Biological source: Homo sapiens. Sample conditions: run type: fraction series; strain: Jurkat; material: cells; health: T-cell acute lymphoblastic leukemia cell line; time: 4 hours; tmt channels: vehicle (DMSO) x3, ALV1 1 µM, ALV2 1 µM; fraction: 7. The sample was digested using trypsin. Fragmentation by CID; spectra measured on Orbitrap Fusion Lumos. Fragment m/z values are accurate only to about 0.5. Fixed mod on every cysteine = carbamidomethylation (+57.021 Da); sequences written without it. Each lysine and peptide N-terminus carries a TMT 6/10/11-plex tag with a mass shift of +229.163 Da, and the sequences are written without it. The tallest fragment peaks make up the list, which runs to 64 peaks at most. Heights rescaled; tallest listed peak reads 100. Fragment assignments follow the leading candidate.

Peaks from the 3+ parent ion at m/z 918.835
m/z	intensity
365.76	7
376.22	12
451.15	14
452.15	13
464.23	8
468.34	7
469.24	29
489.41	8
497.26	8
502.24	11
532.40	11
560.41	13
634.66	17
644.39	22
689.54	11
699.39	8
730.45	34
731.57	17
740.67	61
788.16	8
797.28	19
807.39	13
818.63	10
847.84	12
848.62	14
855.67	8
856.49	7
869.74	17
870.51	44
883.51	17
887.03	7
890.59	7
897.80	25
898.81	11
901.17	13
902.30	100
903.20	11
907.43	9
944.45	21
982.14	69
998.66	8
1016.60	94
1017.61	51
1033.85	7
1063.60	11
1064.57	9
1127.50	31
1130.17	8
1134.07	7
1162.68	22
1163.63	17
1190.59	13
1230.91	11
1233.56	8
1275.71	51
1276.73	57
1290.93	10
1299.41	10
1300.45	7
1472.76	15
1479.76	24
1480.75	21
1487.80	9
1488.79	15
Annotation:
- 376.22: y1
- 489.41: y2
- 560.41: y3
- 689.54: y4
- 1016.60: y7
- 1479.76: y11
- 740.67: y11(2+)
- 797.28: y12(2+)
- 497.26: b3
- 644.39: b4
- 807.39: b5
- 468.34: b6(2+)
- 1063.60: b7
- 1162.68: b8
- 1275.71: b9
- 1487.80: b11
- 1033.85: b16(2+)
- 1134.07: b18(2+)
- 1190.59: b19(2+)
- 998.66: y7-H2O
- 469.24: a3
- 1017.61: y7 iso1
- 1064.57: b7 iso1
- 1163.63: b8 iso1
- 1480.75: y11 iso1
Sequences that fit:
1. PGIFYQQVLPDNHPTEEALK 99%
Elemental formula: C121[13C]8H198N28[15N]2O36
Theoretical neutral mass: 2753.4794 Da
Matched intensity: 43%
Backbone bonds with an ion: 13 of 19
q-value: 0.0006
Protein's organism: Homo sapiens
Neutral mass: 2753.483 Da
Order taken from the database: P1-I3, P10-D11, N12-H13, P14-E16